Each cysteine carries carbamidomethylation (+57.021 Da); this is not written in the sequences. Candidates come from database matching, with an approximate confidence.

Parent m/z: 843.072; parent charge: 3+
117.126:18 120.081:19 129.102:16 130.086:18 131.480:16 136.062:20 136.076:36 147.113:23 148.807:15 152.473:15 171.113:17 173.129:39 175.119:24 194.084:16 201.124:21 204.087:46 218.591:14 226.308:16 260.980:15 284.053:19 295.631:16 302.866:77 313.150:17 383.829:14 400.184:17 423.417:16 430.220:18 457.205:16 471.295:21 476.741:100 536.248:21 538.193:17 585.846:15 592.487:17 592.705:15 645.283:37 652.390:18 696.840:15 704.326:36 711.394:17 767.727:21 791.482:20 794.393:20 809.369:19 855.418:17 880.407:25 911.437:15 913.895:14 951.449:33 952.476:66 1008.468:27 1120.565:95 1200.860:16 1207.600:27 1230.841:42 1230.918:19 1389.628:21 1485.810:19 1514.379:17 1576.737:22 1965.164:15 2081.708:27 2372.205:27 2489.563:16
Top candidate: RGS[Phospho]FPLAAAGPSQSPAPPLPEEDR
Match probability: 90%
Runners-up: -
Formula: C107H168N31O38P
Calculated monoisotopic mass: 2526.1904 Da
Bond coverage: 10 of 23
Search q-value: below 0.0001
Precursor neutral mass: 2526.194 Da
Residues the ladder does not order: R1-A7, P11-Q13, P15-A16, P18-L19, P20-D23
Identified fragments: 120.081: imm(F); 175.119: y1; 313.150: int PSQ; 400.184: int PSQS; 430.220: b4-H3PO4; 476.741: y8++; 645.283: y5; 704.326: b14++; 711.394: b7-H3PO4; 809.369: b7; 855.418: y7; 880.407: b8; 951.449: b9; 952.476: y8; 1008.468: b10; 1120.565: y10; 1207.600: y11; 1389.628: b14-H2O

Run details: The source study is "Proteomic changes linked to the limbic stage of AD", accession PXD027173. Sample source (organism): Homo sapiens. Conditions of this sample: material: brain tissue, entorhinal cortex; clinical group: Alzheimer's disease (Braak stage III-IV); extract: Fe(III)-IMAC phosphopeptide enrichment. The proteins were cleaved with trypsin. Spectra from Q Exactive HF, fragmentation method HCD.